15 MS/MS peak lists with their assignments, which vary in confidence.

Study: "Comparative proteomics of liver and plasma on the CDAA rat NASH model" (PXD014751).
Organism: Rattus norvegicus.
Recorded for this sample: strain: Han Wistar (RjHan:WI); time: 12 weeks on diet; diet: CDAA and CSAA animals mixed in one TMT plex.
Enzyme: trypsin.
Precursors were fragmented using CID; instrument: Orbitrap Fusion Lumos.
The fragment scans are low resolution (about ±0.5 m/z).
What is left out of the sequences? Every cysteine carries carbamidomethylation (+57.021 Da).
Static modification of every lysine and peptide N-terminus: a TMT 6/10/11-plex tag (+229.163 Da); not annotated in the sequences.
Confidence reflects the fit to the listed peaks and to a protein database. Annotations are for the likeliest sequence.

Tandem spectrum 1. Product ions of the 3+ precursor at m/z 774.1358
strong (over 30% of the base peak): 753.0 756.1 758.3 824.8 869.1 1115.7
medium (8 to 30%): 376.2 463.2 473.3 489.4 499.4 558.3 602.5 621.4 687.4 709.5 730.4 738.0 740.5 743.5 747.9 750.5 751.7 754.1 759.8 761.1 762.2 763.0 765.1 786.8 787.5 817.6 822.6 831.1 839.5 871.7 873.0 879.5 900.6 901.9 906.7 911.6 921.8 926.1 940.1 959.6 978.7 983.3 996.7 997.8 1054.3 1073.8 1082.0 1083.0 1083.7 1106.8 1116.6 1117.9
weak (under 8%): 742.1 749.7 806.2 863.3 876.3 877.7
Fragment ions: 1115.7 -> y7; 749.7 -> y11(2+); 863.3 -> y13(2+) +LI; 911.6 -> y14(2+) +P; 940.1 -> y15(2+) +G; 996.7 -> y16(2+) +L; 499.4 -> b3 +VLG; 709.5 -> b5 +PL; 822.6 -> b6 +I; 879.5 -> b7 +G; 978.7 -> b8 +V; 1106.8 -> b9 +Q; 959.6 -> b14(2+); 1073.8 -> b16(2+) +VE; 743.5 -> y4-NH3; 1116.6 -> y7 13C
Possible identities:
1. VLGPLIGVQVPEEKVER: very strong

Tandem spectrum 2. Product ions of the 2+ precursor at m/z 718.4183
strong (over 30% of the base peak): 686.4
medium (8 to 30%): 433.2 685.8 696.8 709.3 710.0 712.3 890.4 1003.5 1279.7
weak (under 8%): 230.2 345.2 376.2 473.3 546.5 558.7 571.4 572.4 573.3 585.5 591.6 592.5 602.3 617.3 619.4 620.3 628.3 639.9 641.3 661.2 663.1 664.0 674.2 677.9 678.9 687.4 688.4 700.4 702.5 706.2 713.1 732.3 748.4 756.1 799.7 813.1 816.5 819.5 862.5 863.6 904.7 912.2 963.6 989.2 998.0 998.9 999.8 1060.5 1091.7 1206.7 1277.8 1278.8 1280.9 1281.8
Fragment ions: 376.2 -> y1 +K; 433.2 -> y2 +G; 617.3 -> y4 +AL; 688.4 -> y5 +A; 816.5 -> y6 +Q; 963.6 -> y7 +F; 1091.7 -> y8 +Q; 345.2 -> b1 +D; 473.3 -> b2 +Q; 620.3 -> b3 +F; 748.4 -> b4 +Q; 819.5 -> b5 +A; 890.4 -> b6 +A; 1003.5 -> b7 +L; 1060.5 -> b8 +G; 602.3 -> b3-H2O; 709.3 -> prec-H2O(2+)
Possible identities:
1. DQFQAALGK: very strong

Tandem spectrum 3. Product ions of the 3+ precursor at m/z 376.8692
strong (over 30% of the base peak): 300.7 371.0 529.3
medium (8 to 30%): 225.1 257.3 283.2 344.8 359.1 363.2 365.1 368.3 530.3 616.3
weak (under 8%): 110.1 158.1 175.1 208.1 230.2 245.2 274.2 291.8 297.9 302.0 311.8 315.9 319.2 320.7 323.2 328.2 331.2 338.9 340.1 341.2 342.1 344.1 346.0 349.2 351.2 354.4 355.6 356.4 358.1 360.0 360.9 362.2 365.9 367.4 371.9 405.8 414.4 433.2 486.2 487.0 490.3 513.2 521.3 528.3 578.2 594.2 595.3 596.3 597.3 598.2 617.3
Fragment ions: 175.1 -> y1 +R; 319.2 -> y3 +GS; 257.3 -> y5(2+) +HG; 300.7 -> y6(2+) +S; 529.3 -> b3 +ALD; 616.3 -> b4 +S; 158.1 -> y1-NH3; 368.3 -> b5-H2O(2+); 371.0 -> prec-H2O(3+); 110.1 -> imm(H); 530.3 -> b3 13C; 617.3 -> b4 13C
Possible identities:
1. ALDSHGGSR: very strong

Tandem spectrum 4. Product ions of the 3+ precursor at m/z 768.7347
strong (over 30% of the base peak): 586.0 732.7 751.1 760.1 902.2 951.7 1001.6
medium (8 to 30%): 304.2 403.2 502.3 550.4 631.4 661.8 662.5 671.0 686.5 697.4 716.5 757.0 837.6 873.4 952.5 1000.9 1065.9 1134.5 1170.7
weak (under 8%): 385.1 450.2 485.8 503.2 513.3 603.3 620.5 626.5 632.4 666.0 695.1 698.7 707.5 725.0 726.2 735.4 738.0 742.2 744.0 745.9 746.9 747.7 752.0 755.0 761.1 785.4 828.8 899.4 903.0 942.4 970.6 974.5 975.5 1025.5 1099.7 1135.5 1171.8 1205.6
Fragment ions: 304.2 -> y2 +ER; 403.2 -> y3 +V; 502.3 -> y4 +V; 631.4 -> y5 +E; 873.4 -> y7 +LE; 974.5 -> y8 +T; 1134.5 -> y9 +C; 1205.6 -> y10 +A; 603.3 -> y10(2+); 513.3 -> b3 +AVL; 626.5 -> b4 +L; 697.4 -> b5 +A; 899.4 -> b7 +SD; 970.6 -> b8 +A; 1099.7 -> b9 +E; 550.4 -> b9(2+); 1170.7 -> b10 +A; 586.0 -> b10(2+); 666.0 -> b11(2+) +C; 716.5 -> b12(2+) +T; 837.6 -> b14(2+) +LE; 902.2 -> b15(2+) +E; 951.7 -> b16(2+) +V; 1000.9 -> b17(2+) +V; 1065.9 -> b18(2+) +E; 503.2 -> y4 13C; 632.4 -> y5 13C; 975.5 -> y8 13C; 1135.5 -> y9 13C; 1171.8 -> b10 13C
Possible identities:
1. AVLLASDAEACTLEEVVER: very strong

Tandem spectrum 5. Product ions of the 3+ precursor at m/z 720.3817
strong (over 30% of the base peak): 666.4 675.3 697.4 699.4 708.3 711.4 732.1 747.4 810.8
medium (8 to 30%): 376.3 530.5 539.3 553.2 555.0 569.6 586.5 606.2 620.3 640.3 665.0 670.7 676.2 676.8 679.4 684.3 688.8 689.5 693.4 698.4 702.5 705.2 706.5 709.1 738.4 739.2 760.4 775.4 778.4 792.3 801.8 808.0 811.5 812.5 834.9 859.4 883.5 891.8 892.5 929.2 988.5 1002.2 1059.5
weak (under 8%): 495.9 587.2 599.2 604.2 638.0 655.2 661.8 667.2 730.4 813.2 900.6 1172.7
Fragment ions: 376.3 -> y1 +K; 539.3 -> y2 +Y; 640.3 -> y3 +T; 697.4 -> y4 +G; 747.4 -> y11(2+); 666.4 -> b4; 495.9 -> b7(2+) +PQV; 675.3 -> b10(2+) +DED; 732.1 -> b11(2+) +L; 760.4 -> b12(2+) +G; 810.8 -> b13(2+) +T; 892.5 -> b14(2+) +Y; 679.4 -> y4-H2O; 883.5 -> b14-H2O(2+); 553.2 -> b3 or b8(2+); 667.2 -> b4 13C; 698.4 -> y4 13C
Possible identities:
1. DHAIPQVDEDLGTYK: very strong

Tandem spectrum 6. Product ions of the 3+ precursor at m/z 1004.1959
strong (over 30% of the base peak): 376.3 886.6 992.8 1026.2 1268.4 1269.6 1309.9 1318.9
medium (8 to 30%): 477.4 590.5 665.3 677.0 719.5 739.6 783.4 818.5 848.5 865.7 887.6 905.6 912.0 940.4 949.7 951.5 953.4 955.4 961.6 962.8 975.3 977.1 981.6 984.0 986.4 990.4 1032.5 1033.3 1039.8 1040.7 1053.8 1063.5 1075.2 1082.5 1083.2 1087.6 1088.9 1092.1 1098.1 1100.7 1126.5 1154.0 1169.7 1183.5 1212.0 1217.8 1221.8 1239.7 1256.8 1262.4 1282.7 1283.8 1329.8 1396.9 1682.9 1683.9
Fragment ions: 376.3 -> y1 +K; 477.4 -> y2 +T; 590.5 -> y3 +L; 719.5 -> y4 +E; 848.5 -> y5 +E; 961.6 -> y6 +L; 1063.5 -> y18(2+); 886.6 -> b5; 1169.7 -> b8 +PDA; 1282.7 -> b9 +L; 1682.9 -> b13; 887.6 -> b5 13C; 962.8 -> y6 13C
Possible identities:
1. FFQSFPDALIDGDPQAALEELTK: very strong

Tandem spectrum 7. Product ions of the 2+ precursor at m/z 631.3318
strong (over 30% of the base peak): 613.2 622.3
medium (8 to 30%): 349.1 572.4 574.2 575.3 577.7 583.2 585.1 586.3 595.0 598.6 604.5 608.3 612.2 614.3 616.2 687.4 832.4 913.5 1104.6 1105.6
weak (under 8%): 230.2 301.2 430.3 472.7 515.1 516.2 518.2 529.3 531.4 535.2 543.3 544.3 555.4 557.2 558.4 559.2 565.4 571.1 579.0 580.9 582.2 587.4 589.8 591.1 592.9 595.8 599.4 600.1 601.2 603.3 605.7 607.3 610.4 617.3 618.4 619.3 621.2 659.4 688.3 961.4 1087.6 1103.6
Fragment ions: 349.1 -> y3 +SSR; 575.3 -> y5 +PE; 832.4 -> y8 +GSL; 961.4 -> y9 +E; 301.2 -> b1 +A; 430.3 -> b2 +E; 574.2 -> b4 +GS; 687.4 -> b5 +L; 913.5 -> b7 +PE; 1087.6 -> b9 +SS; 659.4 -> a5; 622.3 -> prec-H2O(2+)
Possible identities:
1. AEGSLPESSR: very strong

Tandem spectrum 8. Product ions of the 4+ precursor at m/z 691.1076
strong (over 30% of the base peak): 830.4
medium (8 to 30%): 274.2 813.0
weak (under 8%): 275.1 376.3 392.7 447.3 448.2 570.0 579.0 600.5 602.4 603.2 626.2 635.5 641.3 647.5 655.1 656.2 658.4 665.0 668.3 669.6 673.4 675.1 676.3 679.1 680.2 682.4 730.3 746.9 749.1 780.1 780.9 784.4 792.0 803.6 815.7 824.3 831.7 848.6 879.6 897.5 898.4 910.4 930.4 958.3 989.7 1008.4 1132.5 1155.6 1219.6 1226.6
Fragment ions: 274.2 -> y2 +VR; 602.4 -> y10(2+); 989.7 -> y18(2+); 392.7 -> b5(2+); 635.5 -> b10(2+); 679.1 -> b11(2+) +S; 780.1 -> b13(2+) +SD; 668.3 -> b17(3+); 830.4 -> b14(2+) or b21(3+)
Possible identities:
1. RATPEPSSTLSSDTVSRLEEDVR: very strong

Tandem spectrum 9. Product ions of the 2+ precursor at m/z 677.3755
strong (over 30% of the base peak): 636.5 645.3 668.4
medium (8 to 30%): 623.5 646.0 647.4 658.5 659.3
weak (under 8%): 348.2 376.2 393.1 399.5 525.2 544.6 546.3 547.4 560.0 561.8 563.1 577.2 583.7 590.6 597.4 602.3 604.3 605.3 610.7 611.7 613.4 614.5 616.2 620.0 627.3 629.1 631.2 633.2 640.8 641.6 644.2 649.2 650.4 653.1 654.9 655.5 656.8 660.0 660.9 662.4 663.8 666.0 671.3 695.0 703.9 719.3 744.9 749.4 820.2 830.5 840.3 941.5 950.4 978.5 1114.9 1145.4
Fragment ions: 376.2 -> y1 +K; 647.4 -> b5; 978.5 -> b8 +SML; 668.4 -> prec-H2O(2+)
Possible identities:
1. GSDTGSMLK: weak

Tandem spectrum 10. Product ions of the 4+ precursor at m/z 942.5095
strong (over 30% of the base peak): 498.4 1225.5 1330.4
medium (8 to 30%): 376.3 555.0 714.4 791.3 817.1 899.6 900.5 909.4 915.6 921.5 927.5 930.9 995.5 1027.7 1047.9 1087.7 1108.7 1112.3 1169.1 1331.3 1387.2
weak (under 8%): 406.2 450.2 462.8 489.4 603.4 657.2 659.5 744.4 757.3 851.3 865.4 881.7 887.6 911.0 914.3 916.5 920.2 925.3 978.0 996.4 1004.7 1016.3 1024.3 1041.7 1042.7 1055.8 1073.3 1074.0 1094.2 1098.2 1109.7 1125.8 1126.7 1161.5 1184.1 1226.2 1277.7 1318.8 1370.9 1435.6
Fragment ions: 899.6 -> y6; 1027.7 -> y7 +Q; 1126.7 -> y8 +V; 1047.9 -> y16(2+); 1112.3 -> y17(2+) +Q; 1225.5 -> y19(2+) +PE; 1330.4 -> y21(2+) +PL; 1387.2 -> y22(2+) +L; 714.4 -> b5; 995.5 -> b8 +PLA; 498.4 -> b8(2+); 1108.7 -> b9 +L; 1318.8 -> b11 +PL; 1370.9 -> b23(2+); 555.0 -> b9(2+) or y8-H2O(2+); 900.5 -> y6 13C
Possible identities:
1. GSPDQPLALPLPEQVQEQVQEQVQPKPLES: strong

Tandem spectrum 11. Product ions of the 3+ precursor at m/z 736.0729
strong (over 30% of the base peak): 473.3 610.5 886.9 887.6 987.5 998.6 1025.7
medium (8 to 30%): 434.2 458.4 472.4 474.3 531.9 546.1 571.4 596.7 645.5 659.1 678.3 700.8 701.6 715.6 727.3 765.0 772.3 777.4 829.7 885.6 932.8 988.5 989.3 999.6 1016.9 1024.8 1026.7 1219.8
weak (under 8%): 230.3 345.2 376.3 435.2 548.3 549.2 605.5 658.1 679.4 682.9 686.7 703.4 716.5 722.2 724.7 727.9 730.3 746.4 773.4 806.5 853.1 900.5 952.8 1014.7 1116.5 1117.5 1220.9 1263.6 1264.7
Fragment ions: 434.2 -> y3 +MQR; 549.2 -> y4 +D; 678.3 -> y5 +E; 777.4 -> y6 +V; 987.5 -> y8 +PL; 1116.5 -> y9 +E; 1263.6 -> y10 +F; 932.8 -> y13(2+) +KGW; 472.4 -> b4(2+); 546.1 -> b5(2+) +F; 1219.8 -> b6 +E; 610.5 -> b6(2+); 659.1 -> b7(2+) +P; 715.6 -> b8(2+) +L; 765.0 -> b9(2+) +V; 829.7 -> b10(2+) +E; 886.9 -> b11(2+) +D; 952.8 -> b12(2+) +M; 1016.9 -> b13(2+) +Q; 730.3 -> prec-H2O(3+); 435.2 -> y3 13C; 988.5 -> y8 13C; 1220.9 -> b6 13C
Possible identities:
1. IKGWFEPLVEDMQR: very strong

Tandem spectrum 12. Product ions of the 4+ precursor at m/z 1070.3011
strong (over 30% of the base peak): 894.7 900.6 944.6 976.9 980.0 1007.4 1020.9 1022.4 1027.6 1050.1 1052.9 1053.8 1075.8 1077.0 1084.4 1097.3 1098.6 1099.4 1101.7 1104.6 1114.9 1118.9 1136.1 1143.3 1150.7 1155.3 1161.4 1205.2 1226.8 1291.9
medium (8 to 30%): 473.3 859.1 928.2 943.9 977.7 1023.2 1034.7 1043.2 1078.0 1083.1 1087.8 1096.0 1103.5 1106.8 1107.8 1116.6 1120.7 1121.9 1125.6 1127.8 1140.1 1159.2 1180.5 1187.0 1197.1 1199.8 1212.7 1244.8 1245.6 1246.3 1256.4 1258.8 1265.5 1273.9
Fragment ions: 473.3 -> y2 +PK; 900.6 -> y7; 1022.4 -> y18(2+); 1087.8 -> y19(2+) +M; 1161.4 -> y20(2+) +F; 1197.1 -> y21(2+) +A; 1246.3 -> y22(2+) +V; 1052.9 -> b18(2+); 1118.9 -> b19(2+) +M
Possible identities:
1. TGCVDLTITNLLEGAVAFMPEDVTEGSQSLPTASAPK: weak

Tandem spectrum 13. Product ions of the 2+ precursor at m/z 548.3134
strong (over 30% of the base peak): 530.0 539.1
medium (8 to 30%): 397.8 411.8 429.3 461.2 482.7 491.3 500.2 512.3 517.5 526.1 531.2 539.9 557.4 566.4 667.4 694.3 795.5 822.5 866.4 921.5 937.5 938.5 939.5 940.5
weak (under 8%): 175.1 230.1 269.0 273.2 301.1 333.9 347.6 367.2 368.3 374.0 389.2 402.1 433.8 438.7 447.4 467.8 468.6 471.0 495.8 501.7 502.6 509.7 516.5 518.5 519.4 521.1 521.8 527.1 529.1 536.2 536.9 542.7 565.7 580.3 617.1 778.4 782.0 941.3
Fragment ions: 175.1 -> y1 +R; 402.1 -> y3 +LN; 667.4 -> y5 +HQ; 795.5 -> y6 +Q; 301.1 -> b1 +A; 429.3 -> b2 +Q; 566.4 -> b3 +H; 694.3 -> b4 +Q; 921.5 -> b6 +LN; 512.3 -> y4-H2O; 778.4 -> y6-NH3; 273.2 -> a1; 539.1 -> prec-H2O(2+)
Possible identities:
1. AQHQLNR: strong

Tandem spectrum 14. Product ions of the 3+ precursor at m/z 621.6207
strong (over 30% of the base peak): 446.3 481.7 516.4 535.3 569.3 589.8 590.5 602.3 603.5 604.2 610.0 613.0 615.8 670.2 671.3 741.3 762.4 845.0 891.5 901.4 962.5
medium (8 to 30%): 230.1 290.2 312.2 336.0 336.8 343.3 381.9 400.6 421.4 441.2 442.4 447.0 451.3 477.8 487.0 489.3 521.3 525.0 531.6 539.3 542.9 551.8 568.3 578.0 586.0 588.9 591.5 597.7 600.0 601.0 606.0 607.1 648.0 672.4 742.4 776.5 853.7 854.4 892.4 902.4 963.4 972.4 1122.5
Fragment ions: 312.2 -> y2 +HR; 441.2 -> y3 +E; 569.3 -> y4 +Q; 670.2 -> y5 +T; 741.3 -> y6 +A; 901.4 -> y7 +C; 451.3 -> y7(2+); 972.4 -> y8 +A; 487.0 -> y8(2+); 421.4 -> y10(3+) +CE; 489.3 -> b2 +VC; 602.3 -> b3 +L; 762.4 -> b4 +C; 891.5 -> b5 +E; 962.5 -> b6 +A; 481.7 -> b6(2+); 1122.5 -> b7 +C; 597.7 -> b8(2+) +A; 648.0 -> b9(2+) +T; 776.5 -> b11(2+) +QE; 845.0 -> b12(2+) +H; 477.8 -> y8-H2O(2+); 615.8 -> prec-H2O(3+); 603.5 -> b3 13C; 742.4 -> y6 13C; 892.4 -> b5 13C; 902.4 -> y7 13C; 963.4 -> b6 13C
Possible identities:
1. VCLCEACATQEHR: very strong

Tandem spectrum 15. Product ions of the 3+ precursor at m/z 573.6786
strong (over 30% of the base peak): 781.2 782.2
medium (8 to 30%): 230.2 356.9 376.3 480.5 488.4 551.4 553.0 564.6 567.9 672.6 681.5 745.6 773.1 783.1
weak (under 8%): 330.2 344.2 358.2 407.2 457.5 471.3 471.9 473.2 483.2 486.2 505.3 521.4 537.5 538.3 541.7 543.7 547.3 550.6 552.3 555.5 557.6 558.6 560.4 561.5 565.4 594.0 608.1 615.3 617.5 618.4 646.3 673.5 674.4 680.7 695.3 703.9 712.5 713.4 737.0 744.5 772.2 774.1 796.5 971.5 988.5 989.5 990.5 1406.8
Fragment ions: 376.3 -> y1 +K; 505.3 -> y2 +E; 488.4 -> y4(2+) +KI; 553.0 -> y5(2+) +E; 617.5 -> y6(2+) +E; 681.5 -> y7(2+) +Q; 486.2 -> b2 +QQ; 615.3 -> b3 +E; 744.5 -> b4 +E; 551.4 -> b5(2+) +K; 608.1 -> b6(2+) +I; 330.2 -> a1; 672.6 -> b7(2+) or y7-H2O(2+); 567.9 -> prec-H2O(3+)
Possible identities:
1. QQEEKIEK: very strong